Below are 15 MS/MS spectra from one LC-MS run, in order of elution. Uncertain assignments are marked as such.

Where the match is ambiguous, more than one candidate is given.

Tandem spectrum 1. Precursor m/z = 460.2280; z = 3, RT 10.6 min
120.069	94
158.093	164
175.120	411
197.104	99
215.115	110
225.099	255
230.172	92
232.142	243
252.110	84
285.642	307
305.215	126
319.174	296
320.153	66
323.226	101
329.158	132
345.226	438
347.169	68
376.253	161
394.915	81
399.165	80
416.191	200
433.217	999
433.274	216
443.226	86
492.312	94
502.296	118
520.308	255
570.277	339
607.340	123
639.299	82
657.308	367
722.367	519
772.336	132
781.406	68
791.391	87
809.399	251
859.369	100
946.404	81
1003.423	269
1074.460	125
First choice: [+304.2071]-AGSSDSHNSGR 99%
Taxon: Mus musculus
Assigned peaks:
120.069	94	unknown
158.093	164	y1-NH3
175.120	411	y1
197.104	99	int. SH-CO
215.115	110	y2-NH3
225.099	255	int. SH
230.172	92	unknown
232.142	243	y2
252.110	84	int. HN
285.642	307	y5++
305.215	126	tag ion
319.174	296	y3
320.153	66	y6-H2O++
323.226	101	unknown
329.158	132	y6++
345.226	438	unknown
347.169	68	unknown
376.253	161	b1
394.915	81	unknown
399.165	80	unknown
416.191	200	y4-NH3
433.217	999	y4
433.274	216	b2
443.226	86	unknown
492.312	94	a3
502.296	118	b3-H2O
520.308	255	b3
570.277	339	y5
607.340	123	b4
639.299	82	y6-H2O
657.308	367	y6
722.367	519	b5
772.336	132	y7
781.406	68	a6
791.391	87	b6-H2O
809.399	251	b6
859.369	100	y8
946.404	81	y9
1003.423	269	y10
1074.460	125	unknown

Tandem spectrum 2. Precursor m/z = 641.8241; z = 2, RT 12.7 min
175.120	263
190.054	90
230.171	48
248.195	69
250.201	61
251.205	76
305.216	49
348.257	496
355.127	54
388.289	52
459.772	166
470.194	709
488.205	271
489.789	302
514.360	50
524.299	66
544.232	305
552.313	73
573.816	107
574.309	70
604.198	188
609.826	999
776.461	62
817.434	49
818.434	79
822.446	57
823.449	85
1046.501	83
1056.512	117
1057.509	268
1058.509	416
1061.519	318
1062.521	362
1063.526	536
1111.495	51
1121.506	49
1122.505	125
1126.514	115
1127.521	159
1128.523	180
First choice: [+42.0106]-M[+15.9949]DNAGK[+304.2071]ER 90%
Taxon: Mus musculus
Assigned peaks:
175.120	263	y1
190.054	90	b1
230.171	48	unknown
248.195	69	unknown
250.201	61	unknown
251.205	76	unknown
305.216	49	tag ion
348.257	496	unknown
355.127	54	b3-CH4SO
388.289	52	unknown
459.772	166	unknown
470.194	709	unknown
488.205	271	unknown
489.789	302	y6++
514.360	50	unknown
524.299	66	unknown
544.232	305	unknown
552.313	73	unknown
573.816	107	unknown
574.309	70	unknown
604.198	188	unknown
609.826	999	prec-CH4SO++
776.461	62	y4-NH3
817.434	49	unknown
818.434	79	unknown
822.446	57	unknown
823.449	85	unknown
1046.501	83	unknown
1056.512	117	unknown
1057.509	268	unknown
1058.509	416	unknown
1061.519	318	unknown
1062.521	362	unknown
1063.526	536	unknown
1111.495	51	unknown
1121.506	49	unknown
1122.505	125	unknown
1126.514	115	unknown
1127.521	159	unknown
1128.523	180	unknown

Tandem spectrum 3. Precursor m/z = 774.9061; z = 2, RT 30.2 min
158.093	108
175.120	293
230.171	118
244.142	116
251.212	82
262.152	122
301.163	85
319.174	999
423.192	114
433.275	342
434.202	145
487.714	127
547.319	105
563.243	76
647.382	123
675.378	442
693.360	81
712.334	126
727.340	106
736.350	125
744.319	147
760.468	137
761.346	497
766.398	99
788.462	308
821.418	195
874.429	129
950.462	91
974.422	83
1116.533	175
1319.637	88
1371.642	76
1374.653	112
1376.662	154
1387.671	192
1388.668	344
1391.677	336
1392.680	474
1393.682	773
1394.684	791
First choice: [+304.2071]-QNQIPTEDGSR 99%
Taxon: Mus musculus
Assigned peaks:
158.093	108	y1-NH3
175.120	293	y1
230.171	118	unknown
244.142	116	y2-H2O
251.212	82	unknown
262.152	122	y2
301.163	85	y3-H2O
319.174	999	y3
423.192	114	unknown
433.275	342	b1
434.202	145	y4
487.714	127	unknown
547.319	105	b2
563.243	76	y5
647.382	123	a3
675.378	442	b3
693.360	81	unknown
712.334	126	unknown
727.340	106	unknown
736.350	125	unknown
744.319	147	y7-NH3
760.468	137	a4
761.346	497	y7
766.398	99	prec-NH3++
788.462	308	b4
821.418	195	unknown
874.429	129	y8
950.462	91	unknown
974.422	83	unknown
1116.533	175	y10
1319.637	88	unknown
1371.642	76	unknown
1374.653	112	unknown
1376.662	154	unknown
1387.671	192	unknown
1388.668	344	unknown
1391.677	336	unknown
1392.680	474	unknown
1393.682	773	unknown
1394.684	791	unknown

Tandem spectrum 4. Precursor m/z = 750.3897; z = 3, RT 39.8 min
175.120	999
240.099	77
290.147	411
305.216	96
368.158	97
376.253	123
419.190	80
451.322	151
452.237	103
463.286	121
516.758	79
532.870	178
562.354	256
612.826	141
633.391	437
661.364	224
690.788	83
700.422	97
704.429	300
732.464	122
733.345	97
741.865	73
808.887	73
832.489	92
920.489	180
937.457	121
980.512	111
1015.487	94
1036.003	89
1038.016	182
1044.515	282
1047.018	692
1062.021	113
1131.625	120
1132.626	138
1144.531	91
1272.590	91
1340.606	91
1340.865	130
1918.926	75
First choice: [+304.2071]-ASVAAQQQEETQRVEDR 99%
Taxon: Mus musculus
Assigned peaks:
175.120	999	y1
240.099	77	unknown
290.147	411	y2
305.216	96	tag ion
368.158	97	unknown
376.253	123	b1
419.190	80	y3
451.322	151	unknown
452.237	103	y7++
463.286	121	b2
516.758	79	y8++
532.870	178	unknown
562.354	256	b3
612.826	141	unknown
633.391	437	b4
661.364	224	unknown
690.788	83	unknown
700.422	97	unknown
704.429	300	b5
732.464	122	unknown
733.345	97	unknown
741.865	73	unknown
808.887	73	y13++
832.489	92	b6
920.489	180	unknown
937.457	121	y16++
980.512	111	b15++
1015.487	94	y8-NH3
1036.003	89	unknown
1038.016	182	b16++
1044.515	282	unknown
1047.018	692	unknown
1062.021	113	unknown
1131.625	120	unknown
1132.626	138	unknown
1144.531	91	y9-NH3
1272.590	91	y10-NH3
1340.606	91	unknown
1340.865	130	unknown
1918.926	75	unknown

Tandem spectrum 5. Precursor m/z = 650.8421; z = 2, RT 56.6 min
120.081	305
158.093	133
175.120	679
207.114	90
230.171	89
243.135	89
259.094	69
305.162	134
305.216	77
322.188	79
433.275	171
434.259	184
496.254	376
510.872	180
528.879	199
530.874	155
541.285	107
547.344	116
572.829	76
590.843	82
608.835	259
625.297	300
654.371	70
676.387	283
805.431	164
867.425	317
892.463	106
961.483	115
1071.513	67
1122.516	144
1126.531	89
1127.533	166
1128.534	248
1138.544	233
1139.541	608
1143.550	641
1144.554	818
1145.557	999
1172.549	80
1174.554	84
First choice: [+304.2071]-ELEESSFR 99%
Taxon: Mus musculus
Assigned peaks:
120.081	305	immonium F
158.093	133	y1-NH3
175.120	679	y1
207.114	90	unknown
230.171	89	unknown
243.135	89	unknown
259.094	69	unknown
305.162	134	y2-NH3
305.216	77	tag ion
322.188	79	y2
433.275	171	unknown
434.259	184	b1
496.254	376	y4
510.872	180	unknown
528.879	199	unknown
530.874	155	unknown
541.285	107	unknown
547.344	116	b2
572.829	76	unknown
590.843	82	unknown
608.835	259	unknown
625.297	300	y5
654.371	70	unknown
676.387	283	b3
805.431	164	b4
867.425	317	y7
892.463	106	b5
961.483	115	b6-H2O
1071.513	67	unknown
1122.516	144	unknown
1126.531	89	unknown
1127.533	166	unknown
1128.534	248	unknown
1138.544	233	unknown
1139.541	608	unknown
1143.550	641	unknown
1144.554	818	unknown
1145.557	999	unknown
1172.549	80	unknown
1174.554	84	unknown

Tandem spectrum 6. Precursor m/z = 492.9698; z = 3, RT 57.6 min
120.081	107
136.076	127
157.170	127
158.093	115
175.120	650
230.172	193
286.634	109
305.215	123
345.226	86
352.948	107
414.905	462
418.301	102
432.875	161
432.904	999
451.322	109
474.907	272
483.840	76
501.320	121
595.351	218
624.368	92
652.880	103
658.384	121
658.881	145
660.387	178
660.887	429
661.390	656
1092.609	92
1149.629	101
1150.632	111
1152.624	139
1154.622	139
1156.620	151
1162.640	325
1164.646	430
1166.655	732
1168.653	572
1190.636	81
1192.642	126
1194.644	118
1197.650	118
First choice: [+304.2071]-K[+304.2071]TYMGLR 90%
Taxon: Mus musculus
Assigned peaks:
120.081	107	unknown
136.076	127	immonium Y
157.170	127	unknown
158.093	115	y1-NH3
175.120	650	y1
230.172	193	unknown
286.634	109	unknown
305.215	123	tag ion
345.226	86	y3
352.948	107	unknown
414.905	462	unknown
418.301	102	unknown
432.875	161	unknown
432.904	999	unknown
451.322	109	unknown
474.907	272	unknown
483.840	76	unknown
501.320	121	b3++
595.351	218	b5++
624.368	92	unknown
652.880	103	unknown
658.384	121	unknown
658.881	145	unknown
660.387	178	unknown
660.887	429	unknown
661.390	656	unknown
1092.609	92	unknown
1149.629	101	unknown
1150.632	111	unknown
1152.624	139	unknown
1154.622	139	unknown
1156.620	151	unknown
1162.640	325	unknown
1164.646	430	unknown
1166.655	732	unknown
1168.653	572	unknown
1190.636	81	unknown
1192.642	126	unknown
1194.644	118	unknown
1197.650	118	unknown

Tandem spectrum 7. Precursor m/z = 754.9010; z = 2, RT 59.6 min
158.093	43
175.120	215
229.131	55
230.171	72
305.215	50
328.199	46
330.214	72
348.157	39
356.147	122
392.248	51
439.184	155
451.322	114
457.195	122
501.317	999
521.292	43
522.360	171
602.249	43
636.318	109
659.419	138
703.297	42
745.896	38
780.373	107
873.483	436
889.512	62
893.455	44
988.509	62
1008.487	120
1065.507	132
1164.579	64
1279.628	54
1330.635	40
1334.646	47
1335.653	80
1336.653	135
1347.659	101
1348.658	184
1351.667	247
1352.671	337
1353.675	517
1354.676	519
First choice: [+304.2071]-SEDSGLDGVVAR 99%
Taxon: Mus musculus
Assigned peaks:
158.093	43	y1-NH3
175.120	215	y1
229.131	55	y2-NH3
230.171	72	unknown
305.215	50	tag ion
328.199	46	y3-NH3
330.214	72	unknown
348.157	39	unknown
356.147	122	unknown
392.248	51	b1
439.184	155	unknown
451.322	114	unknown
457.195	122	unknown
501.317	999	y5
521.292	43	b2
522.360	171	unknown
602.249	43	unknown
636.318	109	b3
659.419	138	unknown
703.297	42	unknown
745.896	38	prec-H2O++
780.373	107	b5
873.483	436	y9
889.512	62	unknown
893.455	44	b6
988.509	62	y10
1008.487	120	b7
1065.507	132	b8
1164.579	64	b9
1279.628	54	unknown
1330.635	40	unknown
1334.646	47	unknown
1335.653	80	unknown
1336.653	135	unknown
1347.659	101	unknown
1348.658	184	unknown
1351.667	247	unknown
1352.671	337	unknown
1353.675	517	unknown
1354.676	519	unknown

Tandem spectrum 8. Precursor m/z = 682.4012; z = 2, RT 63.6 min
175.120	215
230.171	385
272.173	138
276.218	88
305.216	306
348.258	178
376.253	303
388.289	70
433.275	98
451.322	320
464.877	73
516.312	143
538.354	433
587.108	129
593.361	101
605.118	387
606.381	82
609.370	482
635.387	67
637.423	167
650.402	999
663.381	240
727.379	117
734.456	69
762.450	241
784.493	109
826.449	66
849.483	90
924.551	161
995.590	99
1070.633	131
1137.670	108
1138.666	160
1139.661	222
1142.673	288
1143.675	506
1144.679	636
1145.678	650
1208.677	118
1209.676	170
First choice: [+304.2071]-AGM[+15.9949]FVSK[+304.2071] 99%
Taxon: Mus musculus
Assigned peaks:
175.120	215	unknown
230.171	385	unknown
272.173	138	unknown
276.218	88	unknown
305.216	306	tag ion
348.258	178	a1
376.253	303	b1
388.289	70	unknown
433.275	98	b2
451.322	320	y1
464.877	73	unknown
516.312	143	b3-CH4SO
538.354	433	y2
587.108	129	unknown
593.361	101	unknown
605.118	387	unknown
606.381	82	unknown
609.370	482	unknown
635.387	67	unknown
637.423	167	y3
650.402	999	prec-CH4SO++
663.381	240	b4-CH4SO
727.379	117	b4
734.456	69	unknown
762.450	241	b5-CH4SO
784.493	109	y4
826.449	66	b5
849.483	90	b6-CH4SO
924.551	161	y6-CH4SO
995.590	99	unknown
1070.633	131	unknown
1137.670	108	unknown
1138.666	160	unknown
1139.661	222	unknown
1142.673	288	unknown
1143.675	506	unknown
1144.679	636	unknown
1145.678	650	unknown
1208.677	118	unknown
1209.676	170	unknown

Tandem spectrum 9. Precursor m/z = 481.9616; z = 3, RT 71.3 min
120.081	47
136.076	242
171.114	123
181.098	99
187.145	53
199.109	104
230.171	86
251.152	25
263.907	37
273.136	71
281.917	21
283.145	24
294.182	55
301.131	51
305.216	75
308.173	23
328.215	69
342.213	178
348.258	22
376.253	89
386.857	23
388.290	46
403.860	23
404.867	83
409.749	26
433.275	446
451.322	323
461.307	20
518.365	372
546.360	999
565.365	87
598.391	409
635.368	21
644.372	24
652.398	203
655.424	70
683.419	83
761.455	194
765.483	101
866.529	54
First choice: [+304.2071]-AGLHYFK[+304.2071] 99%
Assigned peaks:
120.081	47	immonium F
136.076	242	immonium Y
171.114	123	int. GL
181.098	99	unknown
187.145	53	unknown
199.109	104	unknown
230.171	86	unknown
251.152	25	int. LH
263.907	37	unknown
273.136	71	int. HY-CO
281.917	21	unknown
283.145	24	unknown
294.182	55	unknown
301.131	51	int. HY
305.216	75	tag ion
308.173	23	int. GLH
328.215	69	unknown
342.213	178	b4++
348.258	22	a1
376.253	89	b1
386.857	23	unknown
388.290	46	unknown
403.860	23	unknown
404.867	83	unknown
409.749	26	unknown
433.275	446	b2
451.322	323	y1
461.307	20	unknown
518.365	372	a3
546.360	999	b3
565.365	87	unknown
598.391	409	y2
635.368	21	unknown
644.372	24	unknown
652.398	203	unknown
655.424	70	a4
683.419	83	b4
761.455	194	y3
765.483	101	unknown
866.529	54	unknown

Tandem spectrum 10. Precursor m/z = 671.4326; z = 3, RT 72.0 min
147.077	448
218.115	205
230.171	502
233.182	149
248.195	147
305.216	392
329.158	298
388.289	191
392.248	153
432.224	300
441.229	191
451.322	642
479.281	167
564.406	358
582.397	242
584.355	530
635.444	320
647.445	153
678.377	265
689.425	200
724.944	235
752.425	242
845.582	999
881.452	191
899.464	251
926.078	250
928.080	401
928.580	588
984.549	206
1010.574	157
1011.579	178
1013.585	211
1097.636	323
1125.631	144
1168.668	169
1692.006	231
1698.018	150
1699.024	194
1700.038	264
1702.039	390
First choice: [+304.2071]-SSAQGK[+304.2071]PLALK[+304.2071] 99%
Taxon: Mus musculus
Assigned peaks:
147.077	448	unknown
218.115	205	unknown
230.171	502	unknown
233.182	149	unknown
248.195	147	unknown
305.216	392	tag ion
329.158	298	unknown
388.289	191	unknown
392.248	153	b1
432.224	300	unknown
441.229	191	unknown
451.322	642	y1
479.281	167	b2
564.406	358	y2
582.397	242	unknown
584.355	530	b6++
635.444	320	y3
647.445	153	unknown
678.377	265	b4
689.425	200	b8++
724.944	235	b9++
752.425	242	unknown
845.582	999	y5
881.452	191	unknown
899.464	251	unknown
926.078	250	unknown
928.080	401	unknown
928.580	588	unknown
984.549	206	unknown
1010.574	157	unknown
1011.579	178	unknown
1013.585	211	unknown
1097.636	323	unknown
1125.631	144	unknown
1168.668	169	unknown
1692.006	231	unknown
1698.018	150	unknown
1699.024	194	unknown
1700.038	264	unknown
1702.039	390	unknown

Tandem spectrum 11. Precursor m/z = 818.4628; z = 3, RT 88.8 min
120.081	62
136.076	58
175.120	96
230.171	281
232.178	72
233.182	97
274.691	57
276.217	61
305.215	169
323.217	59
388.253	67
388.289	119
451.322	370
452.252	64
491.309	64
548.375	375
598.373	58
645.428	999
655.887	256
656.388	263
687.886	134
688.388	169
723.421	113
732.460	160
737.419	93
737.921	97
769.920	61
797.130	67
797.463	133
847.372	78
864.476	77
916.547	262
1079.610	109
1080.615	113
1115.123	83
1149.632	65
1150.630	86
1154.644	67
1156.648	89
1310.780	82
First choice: [+304.2071]-M[+15.9949]LFK[+304.2071]DDYPSSPPK[+304.2071] 99%
Taxon: Mus musculus
Assigned peaks:
120.081	62	immonium F
136.076	58	immonium Y
175.120	96	unknown
230.171	281	unknown
232.178	72	unknown
233.182	97	unknown
274.691	57	y2++
276.217	61	unknown
305.215	169	tag ion
323.217	59	y3++
388.253	67	unknown
388.289	119	unknown
451.322	370	y1
452.252	64	b1
491.309	64	unknown
548.375	375	y2
598.373	58	unknown
645.428	999	y3
655.887	256	unknown
656.388	263	unknown
687.886	134	b6++
688.388	169	b6++ isotope
723.421	113	unknown
732.460	160	y4
737.419	93	unknown
737.921	97	unknown
769.920	61	unknown
797.130	67	prec-CH4SO+++
797.463	133	prec-CH4SO+++ isotope
847.372	78	unknown
864.476	77	unknown
916.547	262	y6
1079.610	109	y7
1080.615	113	y7 isotope
1115.123	83	unknown
1149.632	65	unknown
1150.630	86	unknown
1154.644	67	unknown
1156.648	89	unknown
1310.780	82	unknown

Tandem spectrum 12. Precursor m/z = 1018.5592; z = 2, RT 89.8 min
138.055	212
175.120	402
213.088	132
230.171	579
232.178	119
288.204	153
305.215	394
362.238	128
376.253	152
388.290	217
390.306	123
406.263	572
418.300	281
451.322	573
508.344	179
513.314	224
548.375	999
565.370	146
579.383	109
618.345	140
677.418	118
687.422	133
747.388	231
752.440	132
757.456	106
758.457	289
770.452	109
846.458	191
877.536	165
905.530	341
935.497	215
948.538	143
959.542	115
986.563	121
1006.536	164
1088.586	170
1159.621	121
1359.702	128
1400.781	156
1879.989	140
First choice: [+304.2071]-TPDEVLEAEAEPK[+304.2071] 99%
Taxon: Mus musculus
Assigned peaks:
138.055	212	unknown
175.120	402	unknown
213.088	132	int. PD
230.171	579	unknown
232.178	119	unknown
288.204	153	unknown
305.215	394	tag ion
362.238	128	unknown
376.253	152	unknown
388.290	217	unknown
390.306	123	unknown
406.263	572	b1
418.300	281	unknown
451.322	573	y1
508.344	179	unknown
513.314	224	unknown
548.375	999	y2
565.370	146	unknown
579.383	109	unknown
618.345	140	b3
677.418	118	y3
687.422	133	unknown
747.388	231	b4
752.440	132	unknown
757.456	106	unknown
758.457	289	unknown
770.452	109	unknown
846.458	191	b5
877.536	165	unknown
905.530	341	unknown
935.497	215	unknown
948.538	143	y6
959.542	115	b6
986.563	121	unknown
1006.536	164	unknown
1088.586	170	b7
1159.621	121	b8
1359.702	128	b10
1400.781	156	unknown
1879.989	140	unknown

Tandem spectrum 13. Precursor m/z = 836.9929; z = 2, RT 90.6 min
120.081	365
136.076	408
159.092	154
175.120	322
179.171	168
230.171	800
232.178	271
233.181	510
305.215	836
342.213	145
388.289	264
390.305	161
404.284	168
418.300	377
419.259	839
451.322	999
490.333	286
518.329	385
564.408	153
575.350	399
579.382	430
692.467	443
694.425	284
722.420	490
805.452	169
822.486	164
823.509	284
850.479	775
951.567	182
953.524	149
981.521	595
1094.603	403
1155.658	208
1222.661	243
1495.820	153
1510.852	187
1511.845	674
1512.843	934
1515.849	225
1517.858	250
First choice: [+304.2071]-NVGFQMLQK[+304.2071] 99%
Taxon: Mus musculus
Assigned peaks:
120.081	365	immonium F
136.076	408	unknown
159.092	154	unknown
175.120	322	unknown
179.171	168	unknown
230.171	800	unknown
232.178	271	unknown
233.181	510	unknown
305.215	836	tag ion
342.213	145	unknown
388.289	264	unknown
390.305	161	unknown
404.284	168	unknown
418.300	377	unknown
419.259	839	b1
451.322	999	y1
490.333	286	a2
518.329	385	b2
564.408	153	unknown
575.350	399	b3
579.382	430	y2
692.467	443	y3
694.425	284	a4
722.420	490	b4
805.452	169	unknown
822.486	164	a5
823.509	284	y4
850.479	775	b5
951.567	182	y5
953.524	149	a6
981.521	595	b6
1094.603	403	b7
1155.658	208	y7
1222.661	243	b8
1495.820	153	unknown
1510.852	187	unknown
1511.845	674	unknown
1512.843	934	unknown
1515.849	225	unknown
1517.858	250	unknown

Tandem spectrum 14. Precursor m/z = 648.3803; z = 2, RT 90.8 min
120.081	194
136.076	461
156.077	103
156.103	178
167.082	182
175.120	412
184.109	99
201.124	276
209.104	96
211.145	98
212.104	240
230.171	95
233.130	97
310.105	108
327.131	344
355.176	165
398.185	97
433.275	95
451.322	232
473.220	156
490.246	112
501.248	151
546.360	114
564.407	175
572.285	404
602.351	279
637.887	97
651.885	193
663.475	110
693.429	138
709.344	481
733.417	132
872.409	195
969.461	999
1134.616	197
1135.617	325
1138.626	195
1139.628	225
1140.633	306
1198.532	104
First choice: [+304.2071]-QLFLPSMR 90%
Taxon: Mus musculus
Assigned peaks:
120.081	194	immonium F
136.076	461	unknown
156.077	103	unknown
156.103	178	unknown
167.082	182	unknown
175.120	412	y1
184.109	99	unknown
201.124	276	unknown
209.104	96	unknown
211.145	98	unknown
212.104	240	unknown
230.171	95	unknown
233.130	97	unknown
310.105	108	unknown
327.131	344	unknown
355.176	165	unknown
398.185	97	unknown
433.275	95	b1
451.322	232	unknown
473.220	156	y4-NH3
490.246	112	y4
501.248	151	unknown
546.360	114	b2
564.407	175	unknown
572.285	404	unknown
602.351	279	unknown
637.887	97	unknown
651.885	193	unknown
663.475	110	unknown
693.429	138	b3
709.344	481	unknown
733.417	132	unknown
872.409	195	unknown
969.461	999	unknown
1134.616	197	unknown
1135.617	325	unknown
1138.626	195	unknown
1139.628	225	unknown
1140.633	306	unknown
1198.532	104	unknown

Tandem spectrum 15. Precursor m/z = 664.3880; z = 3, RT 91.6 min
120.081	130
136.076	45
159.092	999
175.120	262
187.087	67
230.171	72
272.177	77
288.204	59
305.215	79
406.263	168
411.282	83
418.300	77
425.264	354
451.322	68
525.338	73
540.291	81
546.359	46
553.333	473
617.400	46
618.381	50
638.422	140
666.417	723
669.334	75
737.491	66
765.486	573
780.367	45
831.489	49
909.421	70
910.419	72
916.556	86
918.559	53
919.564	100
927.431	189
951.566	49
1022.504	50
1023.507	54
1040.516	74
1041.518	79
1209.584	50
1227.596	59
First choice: [+304.2071]-EALVQAHVYQLFLR 65%; alternatively [+304.2071]-LPLRNGRVAHQDGPR isolated at M+1 15%; alternatively anything else 20%
Assigned peaks (top candidate):
120.081	130	immonium F
136.076	45	immonium Y
159.092	999	unknown
175.120	262	y1
187.087	67	unknown
230.171	72	unknown
272.177	77	unknown
288.204	59	y2
305.215	79	tag ion
406.263	168	a1
411.282	83	unknown
418.300	77	unknown
425.264	354	unknown
451.322	68	unknown
525.338	73	unknown
540.291	81	unknown
546.359	46	unknown
553.333	473	unknown
617.400	46	unknown
618.381	50	b3
638.422	140	unknown
666.417	723	unknown
669.334	75	unknown
737.491	66	unknown
765.486	573	unknown
780.367	45	unknown
831.489	49	unknown
909.421	70	unknown
910.419	72	unknown
916.556	86	b6
918.559	53	unknown
919.564	100	unknown
927.431	189	unknown
951.566	49	unknown
1022.504	50	unknown
1023.507	54	unknown
1040.516	74	unknown
1041.518	79	unknown
1209.584	50	unknown
1227.596	59	unknown

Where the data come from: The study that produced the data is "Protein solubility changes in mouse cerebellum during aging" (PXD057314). Organism of origin: Mus musculus. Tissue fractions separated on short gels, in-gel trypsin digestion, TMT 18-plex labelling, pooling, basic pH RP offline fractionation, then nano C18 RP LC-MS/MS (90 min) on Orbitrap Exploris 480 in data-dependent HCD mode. Sample conditions: run type: fraction series; material: cerebellum; fraction: 30. Digestion: trypsin. Acquired on Orbitrap Exploris 480 with HCD.